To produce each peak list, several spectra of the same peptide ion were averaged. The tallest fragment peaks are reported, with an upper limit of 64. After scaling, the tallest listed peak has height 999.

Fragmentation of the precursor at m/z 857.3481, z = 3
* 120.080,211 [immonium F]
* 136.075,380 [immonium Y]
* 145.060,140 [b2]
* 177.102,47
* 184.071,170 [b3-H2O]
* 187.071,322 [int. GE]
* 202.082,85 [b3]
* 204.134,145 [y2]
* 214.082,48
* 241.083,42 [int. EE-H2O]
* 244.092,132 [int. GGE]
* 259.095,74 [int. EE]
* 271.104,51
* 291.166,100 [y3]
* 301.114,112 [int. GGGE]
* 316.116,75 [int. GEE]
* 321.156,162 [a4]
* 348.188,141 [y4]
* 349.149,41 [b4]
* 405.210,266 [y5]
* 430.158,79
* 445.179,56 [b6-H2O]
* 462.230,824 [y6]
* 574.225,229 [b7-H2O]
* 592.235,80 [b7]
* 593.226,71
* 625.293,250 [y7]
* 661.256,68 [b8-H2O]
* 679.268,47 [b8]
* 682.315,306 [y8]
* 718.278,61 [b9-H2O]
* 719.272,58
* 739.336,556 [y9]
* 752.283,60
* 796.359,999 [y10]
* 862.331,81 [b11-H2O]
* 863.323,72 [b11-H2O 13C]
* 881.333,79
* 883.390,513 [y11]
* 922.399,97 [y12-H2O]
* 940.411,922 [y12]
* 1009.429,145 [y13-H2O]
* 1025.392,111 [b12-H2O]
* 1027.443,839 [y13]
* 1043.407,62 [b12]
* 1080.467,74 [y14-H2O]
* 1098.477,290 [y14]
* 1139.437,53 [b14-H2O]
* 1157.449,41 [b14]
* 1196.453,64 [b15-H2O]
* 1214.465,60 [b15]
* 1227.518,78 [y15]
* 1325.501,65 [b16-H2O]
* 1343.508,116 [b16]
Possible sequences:
* GSGFGGESGGSYGGGEEASGSGGGYGGGSGK, 99%
Modified residues: none
Matched intensity: 95%
Residues the ladder does not order: G1-S2, G5-E7, G9-Y12, G30-K31

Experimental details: The sample comes from Homo sapiens. Fragmentation = HCD.